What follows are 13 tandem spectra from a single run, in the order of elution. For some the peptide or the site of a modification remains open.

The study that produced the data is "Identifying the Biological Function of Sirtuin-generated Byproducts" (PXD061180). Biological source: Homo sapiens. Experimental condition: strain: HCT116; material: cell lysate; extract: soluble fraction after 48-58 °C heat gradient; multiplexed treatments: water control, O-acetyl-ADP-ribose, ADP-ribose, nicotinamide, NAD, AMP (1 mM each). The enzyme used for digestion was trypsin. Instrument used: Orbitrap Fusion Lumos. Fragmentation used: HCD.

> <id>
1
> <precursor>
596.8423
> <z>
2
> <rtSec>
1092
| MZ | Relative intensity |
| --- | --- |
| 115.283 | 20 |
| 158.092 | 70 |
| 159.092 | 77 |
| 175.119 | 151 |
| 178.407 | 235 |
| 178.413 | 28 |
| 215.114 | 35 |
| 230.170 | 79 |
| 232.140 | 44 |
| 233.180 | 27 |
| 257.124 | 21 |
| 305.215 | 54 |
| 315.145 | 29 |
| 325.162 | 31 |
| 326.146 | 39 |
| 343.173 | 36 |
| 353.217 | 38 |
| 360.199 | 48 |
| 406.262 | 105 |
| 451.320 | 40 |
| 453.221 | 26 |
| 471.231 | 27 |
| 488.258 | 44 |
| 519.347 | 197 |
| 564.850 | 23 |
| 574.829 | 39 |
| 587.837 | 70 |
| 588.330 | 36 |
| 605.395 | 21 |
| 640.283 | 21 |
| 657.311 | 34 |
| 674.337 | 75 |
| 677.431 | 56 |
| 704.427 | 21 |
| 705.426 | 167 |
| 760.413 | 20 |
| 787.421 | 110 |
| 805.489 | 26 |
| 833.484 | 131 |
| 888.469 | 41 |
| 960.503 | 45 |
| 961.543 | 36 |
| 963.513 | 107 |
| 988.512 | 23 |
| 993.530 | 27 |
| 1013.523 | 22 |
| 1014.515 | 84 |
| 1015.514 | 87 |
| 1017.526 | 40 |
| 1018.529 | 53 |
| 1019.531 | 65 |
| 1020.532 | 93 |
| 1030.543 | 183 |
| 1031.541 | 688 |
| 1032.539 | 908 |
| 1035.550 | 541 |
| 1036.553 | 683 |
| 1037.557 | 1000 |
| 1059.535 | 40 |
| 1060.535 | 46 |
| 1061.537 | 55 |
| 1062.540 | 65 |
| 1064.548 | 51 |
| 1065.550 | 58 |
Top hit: [+304.2071]-TLWQQGR [99%]
Modifications: a TMTpro tag on the N-terminus | Precursor error: +1.3 ppm | Taxon: Homo sapiens | Specificity: one end was not made by the enzyme
Annotated peaks:
ion	m/z
b2+	519.347
b3+	705.426
y1+	175.119
b4+	833.484
y6+	787.421
b1+	406.262
W immonium	159.092
y5+	674.337
p-H2O++	587.837
y1-NH3+	158.092
a3+	677.431
cleaved tag	305.215
y3+	360.199
y4+	488.258
y2+	232.140
p-NH3++	588.330
y3-NH3+	343.173
b5+	961.543
y2-NH3+	215.114
y5-NH3+	657.311
y4-NH3+	471.231
a4+	805.489

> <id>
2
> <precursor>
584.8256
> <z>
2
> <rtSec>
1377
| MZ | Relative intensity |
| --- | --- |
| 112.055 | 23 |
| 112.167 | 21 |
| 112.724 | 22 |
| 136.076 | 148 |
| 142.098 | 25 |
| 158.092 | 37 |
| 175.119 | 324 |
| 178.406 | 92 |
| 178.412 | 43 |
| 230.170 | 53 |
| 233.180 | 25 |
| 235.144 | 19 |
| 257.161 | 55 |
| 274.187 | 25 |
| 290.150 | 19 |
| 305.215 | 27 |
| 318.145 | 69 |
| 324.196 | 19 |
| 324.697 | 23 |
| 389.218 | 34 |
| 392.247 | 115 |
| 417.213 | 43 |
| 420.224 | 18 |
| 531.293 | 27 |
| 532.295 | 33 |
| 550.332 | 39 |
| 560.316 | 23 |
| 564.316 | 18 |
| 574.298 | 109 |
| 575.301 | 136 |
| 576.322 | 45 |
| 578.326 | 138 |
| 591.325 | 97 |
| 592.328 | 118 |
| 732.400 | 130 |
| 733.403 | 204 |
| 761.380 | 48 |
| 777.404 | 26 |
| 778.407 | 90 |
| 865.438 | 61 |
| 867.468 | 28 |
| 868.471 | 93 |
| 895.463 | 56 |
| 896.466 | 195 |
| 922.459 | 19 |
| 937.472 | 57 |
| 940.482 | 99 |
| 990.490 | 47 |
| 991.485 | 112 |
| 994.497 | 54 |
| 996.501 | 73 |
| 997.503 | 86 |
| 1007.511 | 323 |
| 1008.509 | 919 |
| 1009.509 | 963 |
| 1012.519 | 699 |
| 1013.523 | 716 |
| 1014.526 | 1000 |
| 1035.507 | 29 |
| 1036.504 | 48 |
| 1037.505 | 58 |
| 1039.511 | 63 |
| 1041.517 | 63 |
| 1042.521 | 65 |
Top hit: [+304.2071]-SWPGYVR [25%] or [+304.2071]-SWPGVYR [10%] or other [65%]
The order of two neighbouring residues is in doubt.
Annotated peaks, assuming the first:
ion	m/z
y1+	175.119
Y immonium	136.076
b2+	578.326
b4+	732.400
b1+	392.247
y5-NH3+	574.298
y5+	591.325
b5+	895.463
y2-NH3+	257.161
a2+	550.332
y1-NH3+	158.092
a5+	867.468
cleaved tag	305.215
y6+	777.404
y2+	274.187
b2-H2O+	560.316
y3-NH3+	420.224

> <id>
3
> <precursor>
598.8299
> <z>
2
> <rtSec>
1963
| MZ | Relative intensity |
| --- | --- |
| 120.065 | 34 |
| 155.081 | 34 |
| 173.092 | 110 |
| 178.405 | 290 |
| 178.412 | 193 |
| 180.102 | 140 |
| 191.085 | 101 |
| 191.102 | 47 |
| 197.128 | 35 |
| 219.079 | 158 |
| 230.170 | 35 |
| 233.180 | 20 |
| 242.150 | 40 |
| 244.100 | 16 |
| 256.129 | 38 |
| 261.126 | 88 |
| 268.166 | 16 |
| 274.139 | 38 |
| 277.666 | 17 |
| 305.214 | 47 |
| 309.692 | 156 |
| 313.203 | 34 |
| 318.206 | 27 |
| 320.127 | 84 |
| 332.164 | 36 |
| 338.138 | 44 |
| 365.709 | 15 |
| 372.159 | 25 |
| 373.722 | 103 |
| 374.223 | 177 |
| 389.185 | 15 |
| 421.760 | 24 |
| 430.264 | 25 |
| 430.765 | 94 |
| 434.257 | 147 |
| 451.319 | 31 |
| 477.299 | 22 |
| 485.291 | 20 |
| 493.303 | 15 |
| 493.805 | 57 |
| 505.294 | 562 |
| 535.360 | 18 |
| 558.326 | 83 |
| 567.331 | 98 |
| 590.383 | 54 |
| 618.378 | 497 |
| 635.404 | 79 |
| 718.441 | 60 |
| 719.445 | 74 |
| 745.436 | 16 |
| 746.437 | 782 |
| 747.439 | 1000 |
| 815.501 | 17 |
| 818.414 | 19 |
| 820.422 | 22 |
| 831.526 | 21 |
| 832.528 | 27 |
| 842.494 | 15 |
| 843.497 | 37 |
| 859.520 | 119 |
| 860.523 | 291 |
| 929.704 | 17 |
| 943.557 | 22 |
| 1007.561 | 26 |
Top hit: [+304.2071]-EALQLM[+15.9949]AT [99%]
Modifications: a TMTpro tag on the N-terminus and oxidation on M6 | Precursor error: +0.8 ppm | Taxon: Homo sapiens | Specificity: one end was not made by the enzyme
Annotated peaks:
ion	m/z
b4+	746.437
b2+	505.294
b3+	618.378
b1+	434.257
b5+	859.520
y2-H2O+	173.092
y3-H2O+	320.127
a4+	718.441
a3+	590.383
cleaved tag	305.214
y2+	191.102
y3+	338.138
y3-CH4SO+	274.139
int. LM[+15.9949]A	332.164
y1+	120.065
a2+	477.299
a5+	831.526
int. QLM[+15.9949]	389.185
b5-NH3+	842.494

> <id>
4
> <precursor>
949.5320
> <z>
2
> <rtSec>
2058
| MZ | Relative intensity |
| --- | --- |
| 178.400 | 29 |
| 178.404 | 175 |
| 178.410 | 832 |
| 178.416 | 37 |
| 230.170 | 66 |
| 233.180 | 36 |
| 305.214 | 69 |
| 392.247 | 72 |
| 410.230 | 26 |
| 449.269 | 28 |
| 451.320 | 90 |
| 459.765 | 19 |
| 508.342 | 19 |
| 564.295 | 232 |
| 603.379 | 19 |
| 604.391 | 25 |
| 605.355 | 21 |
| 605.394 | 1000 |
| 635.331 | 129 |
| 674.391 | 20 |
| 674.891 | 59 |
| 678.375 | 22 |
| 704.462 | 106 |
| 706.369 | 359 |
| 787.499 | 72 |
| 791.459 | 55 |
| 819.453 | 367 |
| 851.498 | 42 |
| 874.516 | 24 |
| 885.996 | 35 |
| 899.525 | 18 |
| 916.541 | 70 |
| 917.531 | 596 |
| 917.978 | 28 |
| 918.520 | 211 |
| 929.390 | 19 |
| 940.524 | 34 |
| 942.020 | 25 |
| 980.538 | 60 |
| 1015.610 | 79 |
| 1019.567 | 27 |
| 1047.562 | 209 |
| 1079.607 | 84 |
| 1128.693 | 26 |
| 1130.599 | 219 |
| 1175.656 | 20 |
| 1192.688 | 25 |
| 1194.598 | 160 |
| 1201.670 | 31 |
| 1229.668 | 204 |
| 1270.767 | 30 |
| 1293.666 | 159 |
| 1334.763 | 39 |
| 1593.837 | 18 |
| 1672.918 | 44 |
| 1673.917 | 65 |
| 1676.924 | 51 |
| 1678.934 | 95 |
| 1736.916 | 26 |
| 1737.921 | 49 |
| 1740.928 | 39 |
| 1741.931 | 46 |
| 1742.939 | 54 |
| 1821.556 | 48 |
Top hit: [+304.2071]-SGDAAIVEM[+15.9949]VPGK[+304.2071] [99%]
Modifications: a TMTpro tag on the N-terminus, oxidation on M9 and a TMTpro tag on K13 | Precursor error: +1.0 ppm | Taxon: Homo sapiens
Annotated peaks:
ion	m/z
y3+	605.394
p-CH4SO++	917.531
b6+	819.453
b5+	706.369
b3+	564.295
b9-CH4SO+	1130.599
b7+	918.520
b8+	1047.562
b10-CH4SO+	1229.668
b9+	1194.598
b10+	1293.666
b4+	635.331
y4+	704.462
y1+	451.320
y7+	1079.607
y7-CH4SO+	1015.610
y5-CH4SO+	787.499
b1+	392.247
y6-CH4SO+	916.541
cleaved tag	305.214
y6+	980.538
a6+	791.459
y5+	851.498
y10+	1334.763
p-H2O++	940.524
y10-CH4SO+	1270.767
b2+	449.269
a8+	1019.567
y8-CH4SO+	1128.693
y8+	1192.688
a5+	678.375
y8-NH3+	1175.656
y2+	508.342

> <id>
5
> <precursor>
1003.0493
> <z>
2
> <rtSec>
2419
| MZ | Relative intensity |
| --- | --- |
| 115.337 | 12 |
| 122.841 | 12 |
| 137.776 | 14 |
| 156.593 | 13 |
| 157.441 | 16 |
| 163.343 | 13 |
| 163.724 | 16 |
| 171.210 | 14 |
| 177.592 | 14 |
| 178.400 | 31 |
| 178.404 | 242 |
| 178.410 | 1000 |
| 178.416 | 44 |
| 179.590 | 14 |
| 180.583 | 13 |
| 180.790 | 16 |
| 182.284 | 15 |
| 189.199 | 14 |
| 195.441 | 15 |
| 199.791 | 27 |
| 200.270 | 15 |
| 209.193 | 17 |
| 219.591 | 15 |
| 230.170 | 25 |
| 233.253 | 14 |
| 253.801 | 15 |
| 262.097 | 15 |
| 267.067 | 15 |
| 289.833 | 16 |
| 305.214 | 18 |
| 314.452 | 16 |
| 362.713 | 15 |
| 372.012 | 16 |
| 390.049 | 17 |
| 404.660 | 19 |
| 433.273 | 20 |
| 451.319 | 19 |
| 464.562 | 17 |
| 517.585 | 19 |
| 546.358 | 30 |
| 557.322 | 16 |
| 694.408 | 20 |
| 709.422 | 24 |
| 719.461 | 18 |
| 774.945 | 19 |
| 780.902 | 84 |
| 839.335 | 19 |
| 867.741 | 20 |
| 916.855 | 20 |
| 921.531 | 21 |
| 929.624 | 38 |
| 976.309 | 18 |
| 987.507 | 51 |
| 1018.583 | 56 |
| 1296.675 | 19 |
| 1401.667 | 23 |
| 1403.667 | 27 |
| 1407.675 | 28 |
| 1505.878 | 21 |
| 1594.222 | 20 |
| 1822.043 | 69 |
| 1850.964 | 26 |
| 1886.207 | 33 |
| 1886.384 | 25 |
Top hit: [+304.2071]-QLYYDPNIENK[+304.2071] [85%] or other [15%]
Modifications: a TMTpro tag on the N-terminus and a TMTpro tag on K11 | Precursor error: +1.4 ppm | Taxon: Homo sapiens | Specificity: one end was not made by the enzyme
Annotated peaks:
ion	m/z
y6+	1018.583
b5+	987.507
b2+	546.358
b3+	709.422
y5+	921.531
b1+	433.273
y3+	694.408
y1+	451.319
y8+	1296.675
cleaved tag	305.214

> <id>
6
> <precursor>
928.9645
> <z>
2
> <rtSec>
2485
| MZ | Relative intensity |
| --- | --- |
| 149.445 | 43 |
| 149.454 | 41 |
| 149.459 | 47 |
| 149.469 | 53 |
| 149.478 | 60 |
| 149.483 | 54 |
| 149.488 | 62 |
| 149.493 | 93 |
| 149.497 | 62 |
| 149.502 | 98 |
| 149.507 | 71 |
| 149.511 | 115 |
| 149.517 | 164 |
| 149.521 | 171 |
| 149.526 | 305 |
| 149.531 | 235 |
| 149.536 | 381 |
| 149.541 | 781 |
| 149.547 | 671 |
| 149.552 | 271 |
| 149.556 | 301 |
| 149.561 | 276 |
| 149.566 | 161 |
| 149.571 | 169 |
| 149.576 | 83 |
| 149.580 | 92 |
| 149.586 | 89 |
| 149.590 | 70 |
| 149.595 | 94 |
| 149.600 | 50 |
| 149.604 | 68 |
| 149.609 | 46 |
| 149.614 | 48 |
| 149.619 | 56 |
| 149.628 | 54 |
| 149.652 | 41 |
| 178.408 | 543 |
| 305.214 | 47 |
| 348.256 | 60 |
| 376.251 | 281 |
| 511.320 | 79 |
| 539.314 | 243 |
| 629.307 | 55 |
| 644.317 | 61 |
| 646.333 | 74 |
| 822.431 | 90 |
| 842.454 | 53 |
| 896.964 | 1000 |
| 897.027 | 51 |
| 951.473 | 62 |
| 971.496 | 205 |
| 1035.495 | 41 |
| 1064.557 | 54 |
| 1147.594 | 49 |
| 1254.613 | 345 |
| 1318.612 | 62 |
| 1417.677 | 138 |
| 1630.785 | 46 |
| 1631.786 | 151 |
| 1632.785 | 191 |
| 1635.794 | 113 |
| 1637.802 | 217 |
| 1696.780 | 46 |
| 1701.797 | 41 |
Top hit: [+304.2071]-AYPADELM[+15.9949]PLTC[+57.0215]R [80%] or other [20%]
Annotated peaks:
ion	m/z
p-CH4SO++	896.964
y11-CH4SO+	1254.613
b1+	376.251
b2+	539.314
y8-CH4SO+	971.496
y12-CH4SO+	1417.677
b5+	822.431
a2+	511.320
y5+	646.333
b6+	951.473
y11+	1318.612
a1+	348.256
y5-NH3+	629.307
b7+	1064.557
y7-CH4SO+	842.454
b8-CH4SO+	1147.594
cleaved tag	305.214
y8+	1035.495

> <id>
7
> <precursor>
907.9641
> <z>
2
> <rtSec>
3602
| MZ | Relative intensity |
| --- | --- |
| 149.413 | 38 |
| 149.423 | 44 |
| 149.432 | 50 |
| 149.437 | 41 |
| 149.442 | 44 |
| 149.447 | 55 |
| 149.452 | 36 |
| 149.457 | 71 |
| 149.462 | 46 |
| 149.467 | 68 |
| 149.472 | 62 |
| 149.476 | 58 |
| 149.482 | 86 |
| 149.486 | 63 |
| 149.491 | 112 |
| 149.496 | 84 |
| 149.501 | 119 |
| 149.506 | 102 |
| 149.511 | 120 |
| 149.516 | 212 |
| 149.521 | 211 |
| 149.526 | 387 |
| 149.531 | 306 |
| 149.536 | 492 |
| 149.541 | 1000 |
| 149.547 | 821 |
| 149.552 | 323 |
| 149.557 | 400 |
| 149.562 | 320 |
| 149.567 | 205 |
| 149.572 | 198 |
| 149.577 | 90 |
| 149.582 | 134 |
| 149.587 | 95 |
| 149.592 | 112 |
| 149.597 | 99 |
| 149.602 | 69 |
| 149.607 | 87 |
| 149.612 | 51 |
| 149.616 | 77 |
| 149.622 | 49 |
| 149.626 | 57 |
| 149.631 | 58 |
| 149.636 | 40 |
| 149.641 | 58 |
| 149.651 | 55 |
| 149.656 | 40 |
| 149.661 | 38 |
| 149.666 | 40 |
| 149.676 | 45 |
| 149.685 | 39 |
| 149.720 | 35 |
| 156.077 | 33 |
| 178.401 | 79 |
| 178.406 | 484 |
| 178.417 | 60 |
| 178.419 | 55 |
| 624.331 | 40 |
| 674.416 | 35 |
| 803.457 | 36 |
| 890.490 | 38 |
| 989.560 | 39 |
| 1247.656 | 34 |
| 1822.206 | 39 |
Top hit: [+304.2071]-QQLESVSNGWTVY [30%] or other [70%]
Annotated peaks:
ion	m/z
b6+	989.560
b5+	890.490
b4+	803.457
b3+	674.416
b9+	1247.656

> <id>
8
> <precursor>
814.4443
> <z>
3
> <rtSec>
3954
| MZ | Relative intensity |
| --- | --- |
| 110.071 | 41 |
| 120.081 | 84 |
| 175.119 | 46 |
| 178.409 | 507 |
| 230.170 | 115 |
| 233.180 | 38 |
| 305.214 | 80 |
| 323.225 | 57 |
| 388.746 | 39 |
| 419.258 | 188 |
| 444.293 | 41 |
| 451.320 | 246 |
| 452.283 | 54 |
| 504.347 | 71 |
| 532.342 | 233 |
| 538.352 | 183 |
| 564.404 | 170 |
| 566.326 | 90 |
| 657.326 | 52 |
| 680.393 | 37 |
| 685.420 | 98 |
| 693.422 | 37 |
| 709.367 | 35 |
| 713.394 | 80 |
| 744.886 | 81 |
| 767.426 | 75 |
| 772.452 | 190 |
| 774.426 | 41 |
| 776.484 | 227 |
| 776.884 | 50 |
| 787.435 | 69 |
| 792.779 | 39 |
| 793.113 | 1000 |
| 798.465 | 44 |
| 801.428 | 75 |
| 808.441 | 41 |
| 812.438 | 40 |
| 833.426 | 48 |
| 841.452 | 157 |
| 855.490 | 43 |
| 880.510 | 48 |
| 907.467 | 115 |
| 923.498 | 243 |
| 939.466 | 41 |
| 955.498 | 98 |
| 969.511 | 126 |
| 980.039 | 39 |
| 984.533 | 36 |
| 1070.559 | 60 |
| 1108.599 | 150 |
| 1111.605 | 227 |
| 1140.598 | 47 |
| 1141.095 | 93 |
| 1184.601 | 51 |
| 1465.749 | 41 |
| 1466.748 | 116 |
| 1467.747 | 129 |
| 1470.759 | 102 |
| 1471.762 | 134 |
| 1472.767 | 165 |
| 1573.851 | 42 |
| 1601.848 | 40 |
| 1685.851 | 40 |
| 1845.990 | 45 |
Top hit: [+304.2071]-NLPPEEQM[+15.9949]ISALPDIK[+304.2071] with a sodium ion in place of a proton (+21.982 Da) (unlocalised) [40%] or other [60%]
Annotated peaks:
ion	m/z
p-CH4SO+++	793.113
y1+	451.320
y14-CH4SO++	923.498
b2+	532.342
y4+	776.484
b1+	419.258
y2+	564.404
y14++	955.498
cleaved tag	305.214
a2+	504.347
y14-CH4SO+	1845.990
b5+	855.490
p-H2O+++	808.441
b12-CH4SO+	1601.848
y4++	388.746

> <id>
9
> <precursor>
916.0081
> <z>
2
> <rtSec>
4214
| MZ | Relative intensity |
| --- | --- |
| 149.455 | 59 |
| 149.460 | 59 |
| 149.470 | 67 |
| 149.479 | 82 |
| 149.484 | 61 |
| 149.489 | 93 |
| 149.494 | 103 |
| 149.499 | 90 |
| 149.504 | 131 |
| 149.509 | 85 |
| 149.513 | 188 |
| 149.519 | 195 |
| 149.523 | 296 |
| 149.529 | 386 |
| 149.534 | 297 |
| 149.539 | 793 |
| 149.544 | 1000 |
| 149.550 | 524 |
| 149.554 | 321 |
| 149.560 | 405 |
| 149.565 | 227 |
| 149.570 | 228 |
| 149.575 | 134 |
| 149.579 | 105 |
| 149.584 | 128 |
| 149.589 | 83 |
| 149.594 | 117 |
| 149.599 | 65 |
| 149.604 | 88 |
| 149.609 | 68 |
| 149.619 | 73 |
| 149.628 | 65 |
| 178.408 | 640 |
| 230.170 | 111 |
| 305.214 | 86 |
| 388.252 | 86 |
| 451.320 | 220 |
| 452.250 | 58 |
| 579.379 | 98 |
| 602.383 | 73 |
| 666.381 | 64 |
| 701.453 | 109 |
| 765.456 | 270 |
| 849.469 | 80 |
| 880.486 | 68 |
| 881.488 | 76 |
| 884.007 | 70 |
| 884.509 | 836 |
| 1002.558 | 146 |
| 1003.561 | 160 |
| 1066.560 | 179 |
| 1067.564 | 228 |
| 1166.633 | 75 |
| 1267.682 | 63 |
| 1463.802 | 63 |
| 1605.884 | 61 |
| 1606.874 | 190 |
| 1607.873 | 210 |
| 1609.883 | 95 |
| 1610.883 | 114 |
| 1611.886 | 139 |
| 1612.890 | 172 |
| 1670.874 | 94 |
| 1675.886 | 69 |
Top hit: [+304.2071]-M[+15.9949]LTVWDWQK[+304.2071] [90%]
Modifications: a TMTpro tag on the N-terminus, oxidation on M1 and a TMTpro tag on K9 | Precursor error: +1.2 ppm | Taxon: Homo sapiens | Specificity: one end was not made by the enzyme
Annotated peaks:
ion	m/z
b4+	765.456
b6+ isotope	1067.564
y1+	451.320
b6+	1066.560
b6-CH4SO+ isotope	1003.561
b6-CH4SO+	1002.558
b4-CH4SO+	701.453
y2+	579.379
cleaved tag	305.214
y4+ isotope	881.488
b3-CH4SO+	602.383
p-CH4SO++	884.007
y4+	880.486
b3+	666.381
b1+	452.250

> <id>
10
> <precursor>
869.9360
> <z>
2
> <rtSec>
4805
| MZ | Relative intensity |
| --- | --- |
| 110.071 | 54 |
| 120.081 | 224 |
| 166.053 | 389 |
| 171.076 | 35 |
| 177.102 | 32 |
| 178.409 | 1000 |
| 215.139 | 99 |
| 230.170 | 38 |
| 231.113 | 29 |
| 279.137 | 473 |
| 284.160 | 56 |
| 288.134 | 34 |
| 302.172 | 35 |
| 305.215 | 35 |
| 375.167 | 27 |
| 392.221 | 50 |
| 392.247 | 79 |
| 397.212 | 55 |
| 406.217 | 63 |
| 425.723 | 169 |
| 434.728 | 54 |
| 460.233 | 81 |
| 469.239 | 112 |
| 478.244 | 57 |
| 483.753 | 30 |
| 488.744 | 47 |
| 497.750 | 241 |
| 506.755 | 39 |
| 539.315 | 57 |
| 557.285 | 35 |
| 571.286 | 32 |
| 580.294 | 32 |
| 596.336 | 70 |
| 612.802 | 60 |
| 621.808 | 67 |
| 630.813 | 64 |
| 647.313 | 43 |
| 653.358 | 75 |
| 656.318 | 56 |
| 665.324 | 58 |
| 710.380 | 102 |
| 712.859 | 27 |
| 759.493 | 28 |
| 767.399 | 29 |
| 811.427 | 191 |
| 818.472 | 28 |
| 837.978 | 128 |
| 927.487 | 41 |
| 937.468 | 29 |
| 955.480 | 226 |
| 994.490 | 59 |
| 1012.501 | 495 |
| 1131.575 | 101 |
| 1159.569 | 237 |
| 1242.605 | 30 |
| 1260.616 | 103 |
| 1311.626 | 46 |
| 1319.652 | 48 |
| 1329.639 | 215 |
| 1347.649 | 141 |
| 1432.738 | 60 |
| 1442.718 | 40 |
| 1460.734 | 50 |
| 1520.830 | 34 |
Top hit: [+304.2071]-SFGGGTGSGFTSLLM[+15.9949] [99%]
Modifications: a TMTpro tag on the N-terminus and oxidation on M15 | Precursor error: +0.4 ppm | Specificity: one end was not made by the enzyme
Annotated peaks:
ion	m/z
b9+	1012.501
y2+	279.137
y1+	166.053
b10+	1159.569
b8+	955.480
F immonium	120.081
b12-H2O+	1329.639
b6+	811.427
b12+	1347.649
b11+	1260.616
b5+	710.380
a10+	1131.575
y2-CH4SO+	215.139
b1+	392.247
b4+	653.358
b3+	596.336
a13+	1432.738
b9-H2O+	994.490
b2+	539.315
int. TSL-H2O	284.160
y3+	392.221
b13+	1460.734
a12+	1319.652
a8+	927.487
b13-H2O+	1442.718
int. TSL	302.172
cleaved tag	305.215
b11-H2O+	1242.605
b8-H2O+	937.468

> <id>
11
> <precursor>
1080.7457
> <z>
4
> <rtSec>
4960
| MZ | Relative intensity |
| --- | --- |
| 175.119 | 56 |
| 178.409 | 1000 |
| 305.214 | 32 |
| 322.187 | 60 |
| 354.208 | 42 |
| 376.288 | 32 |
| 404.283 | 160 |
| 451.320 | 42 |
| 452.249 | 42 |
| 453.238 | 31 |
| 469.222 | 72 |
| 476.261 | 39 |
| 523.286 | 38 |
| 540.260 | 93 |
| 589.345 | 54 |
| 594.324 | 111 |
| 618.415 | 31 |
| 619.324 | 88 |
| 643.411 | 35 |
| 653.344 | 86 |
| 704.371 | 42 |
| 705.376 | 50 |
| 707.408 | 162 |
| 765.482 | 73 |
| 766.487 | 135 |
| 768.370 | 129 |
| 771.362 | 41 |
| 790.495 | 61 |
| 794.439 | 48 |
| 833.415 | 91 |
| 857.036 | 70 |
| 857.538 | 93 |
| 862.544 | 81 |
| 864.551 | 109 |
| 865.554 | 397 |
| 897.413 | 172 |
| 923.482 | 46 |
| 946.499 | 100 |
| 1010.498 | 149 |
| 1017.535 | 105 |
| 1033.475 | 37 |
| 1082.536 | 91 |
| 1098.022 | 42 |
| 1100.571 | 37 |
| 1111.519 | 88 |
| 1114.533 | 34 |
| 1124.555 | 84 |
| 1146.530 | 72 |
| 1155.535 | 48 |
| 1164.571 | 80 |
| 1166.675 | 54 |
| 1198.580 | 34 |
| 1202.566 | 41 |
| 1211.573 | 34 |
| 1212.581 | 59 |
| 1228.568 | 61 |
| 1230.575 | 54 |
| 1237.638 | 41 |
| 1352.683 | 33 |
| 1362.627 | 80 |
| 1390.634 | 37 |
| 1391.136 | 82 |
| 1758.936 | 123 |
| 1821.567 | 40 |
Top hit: [+304.2071]-M[+15.9949]AAISESNINLC[+57.0215]GSHC[+57.0215]GVSIGEDGPSQMALEDLAM[+31.9898]FR [20%] or [+304.2071]-M[+15.9949]AAISESNINLC[+57.0215]GSHC[+57.0215]GVSIGEDGPSQM[+31.9898]ALEDLAMFR [15%] or other [65%]
Too few site-determining ions to place the modification firmly.
Annotated peaks, assuming the first:
ion	m/z
b4+	707.408
b3+	594.324
y9-H2O++	540.260
b18++	1111.519
b8+	1124.555
b24++ isotope	1391.136
b19-NH3++	1146.530
y10+	1228.568
y2+	322.187
y1+	175.119
b5+	794.439
b6+	923.482
b1+	452.249
b9+	1237.638
b20-H2O++	1202.566
b2+	523.286
b24++	1390.634
b16++	1033.475
b4-CH4SO+	643.411
b20++	1211.573
cleaved tag	305.214

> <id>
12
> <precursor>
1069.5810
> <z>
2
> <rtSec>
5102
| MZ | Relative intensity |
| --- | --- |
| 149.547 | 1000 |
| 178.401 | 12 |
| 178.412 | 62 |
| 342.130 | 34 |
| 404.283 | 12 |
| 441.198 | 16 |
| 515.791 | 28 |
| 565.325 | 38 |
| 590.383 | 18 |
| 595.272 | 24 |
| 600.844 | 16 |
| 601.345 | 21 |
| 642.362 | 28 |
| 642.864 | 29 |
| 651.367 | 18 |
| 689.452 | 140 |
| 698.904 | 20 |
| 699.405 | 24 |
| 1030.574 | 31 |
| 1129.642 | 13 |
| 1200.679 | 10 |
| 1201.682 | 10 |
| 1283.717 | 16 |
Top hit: [+304.2071]-VSVVPDEVATIAAEVTSF [90%]
Modifications: a TMTpro tag on the N-terminus | Precursor error: -0.2 ppm | Taxon: Homo sapiens | Specificity: one end was not made by the enzyme
Annotated peaks:
ion	m/z
b4+	689.452
b7+	1030.574
b3+	590.383
b10-H2O+	1283.717
b8+	1129.642
b1+	404.283
b9+ isotope	1201.682
b9+	1200.679

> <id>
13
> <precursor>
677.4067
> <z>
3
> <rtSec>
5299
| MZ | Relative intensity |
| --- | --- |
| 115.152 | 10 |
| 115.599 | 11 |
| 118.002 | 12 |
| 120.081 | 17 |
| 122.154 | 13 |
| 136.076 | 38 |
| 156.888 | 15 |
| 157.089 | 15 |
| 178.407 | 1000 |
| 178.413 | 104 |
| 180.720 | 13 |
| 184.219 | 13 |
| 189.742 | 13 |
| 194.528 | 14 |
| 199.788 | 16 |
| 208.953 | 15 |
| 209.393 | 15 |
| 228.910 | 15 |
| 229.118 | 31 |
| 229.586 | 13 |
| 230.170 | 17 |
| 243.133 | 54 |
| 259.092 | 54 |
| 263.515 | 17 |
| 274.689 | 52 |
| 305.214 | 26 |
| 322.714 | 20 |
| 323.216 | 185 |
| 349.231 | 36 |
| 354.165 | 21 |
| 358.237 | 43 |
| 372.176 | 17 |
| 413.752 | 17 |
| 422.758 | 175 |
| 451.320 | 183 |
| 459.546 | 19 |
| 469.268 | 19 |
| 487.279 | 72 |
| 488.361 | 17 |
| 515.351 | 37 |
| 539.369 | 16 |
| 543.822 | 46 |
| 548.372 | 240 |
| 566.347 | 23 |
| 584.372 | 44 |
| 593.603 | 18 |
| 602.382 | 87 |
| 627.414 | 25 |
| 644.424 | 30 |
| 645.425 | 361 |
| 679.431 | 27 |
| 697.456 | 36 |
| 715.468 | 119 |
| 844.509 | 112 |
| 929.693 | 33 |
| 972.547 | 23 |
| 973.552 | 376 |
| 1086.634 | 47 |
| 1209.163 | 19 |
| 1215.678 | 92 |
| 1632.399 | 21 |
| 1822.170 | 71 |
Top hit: [+304.2071]-PLSIEEIEVAPPK[+304.2071] [99%]
Modifications: a TMTpro tag on the N-terminus and a TMTpro tag on K13 | Precursor error: +1.3 ppm | Taxon: Homo sapiens
Annotated peaks:
ion	m/z
b6+	973.552
y3+	645.425
y2+	548.372
y3++	323.216
y1+	451.320
b4+	715.468
b5+	844.509
b8+	1215.678
b3+	602.382
int. EE	259.092
int. IE	243.133
y2++	274.689
b7+	1086.634
b3-H2O+	584.372
b2+	515.351
b4-H2O+	697.456
int. EV	229.118
cleaved tag	305.214
y3-H2O+	627.414
int. IEE-H2O	354.165
int. IEE	372.176